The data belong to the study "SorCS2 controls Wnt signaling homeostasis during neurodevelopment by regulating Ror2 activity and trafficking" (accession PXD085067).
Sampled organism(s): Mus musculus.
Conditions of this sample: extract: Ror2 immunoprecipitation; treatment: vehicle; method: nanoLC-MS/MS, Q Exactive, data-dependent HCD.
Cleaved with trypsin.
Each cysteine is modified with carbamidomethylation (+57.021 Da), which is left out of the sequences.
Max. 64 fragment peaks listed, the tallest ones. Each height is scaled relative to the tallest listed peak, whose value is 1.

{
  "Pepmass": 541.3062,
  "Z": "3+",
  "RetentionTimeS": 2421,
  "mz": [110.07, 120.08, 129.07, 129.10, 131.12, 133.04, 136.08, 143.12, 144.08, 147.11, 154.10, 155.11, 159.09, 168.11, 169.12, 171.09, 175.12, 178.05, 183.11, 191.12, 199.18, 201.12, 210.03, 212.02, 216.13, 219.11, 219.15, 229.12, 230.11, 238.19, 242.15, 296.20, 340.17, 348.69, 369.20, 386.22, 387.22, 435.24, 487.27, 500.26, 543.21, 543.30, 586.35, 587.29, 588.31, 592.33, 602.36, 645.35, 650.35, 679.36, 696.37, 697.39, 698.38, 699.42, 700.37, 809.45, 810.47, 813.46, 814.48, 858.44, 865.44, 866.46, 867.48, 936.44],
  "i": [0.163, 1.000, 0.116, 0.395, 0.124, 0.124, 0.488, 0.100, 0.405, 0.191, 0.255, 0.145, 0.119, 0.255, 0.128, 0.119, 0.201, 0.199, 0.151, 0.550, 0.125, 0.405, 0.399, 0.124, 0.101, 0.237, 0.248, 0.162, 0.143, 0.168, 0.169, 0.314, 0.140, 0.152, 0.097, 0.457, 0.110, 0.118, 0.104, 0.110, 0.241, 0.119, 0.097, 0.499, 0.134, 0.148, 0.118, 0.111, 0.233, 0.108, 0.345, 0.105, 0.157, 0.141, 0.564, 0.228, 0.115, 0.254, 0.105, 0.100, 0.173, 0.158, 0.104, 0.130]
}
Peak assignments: y1 = 175.12, a2 = 201.12, b2 = 229.12, b6-NH3^2+ = 340.17, b6^2+ = 348.69, y4 = 386.22, y5 = 500.26, y6 = 587.29, b6 = 696.37, y7 = 700.37, b7 = 809.45, y8 = 813.46
Proposed sequence: DLKPQNILLSNPGGR
Posterior probability: 99%
Chemical formula: C70H120N22O22
Theoretical neutral mass: 1620.8948 Da
Precursor error: +1.2 ppm
Explained intensity: 26%
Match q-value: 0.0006
From protein: Serine/threonine-protein kinase ULK1 (Ulk1, O70405)
Location: 138-152
Taxon: Mus musculus
Neutral mass: 1620.897 Da
Stretches of unproven order: D1-L2, K3-N6, P12-G14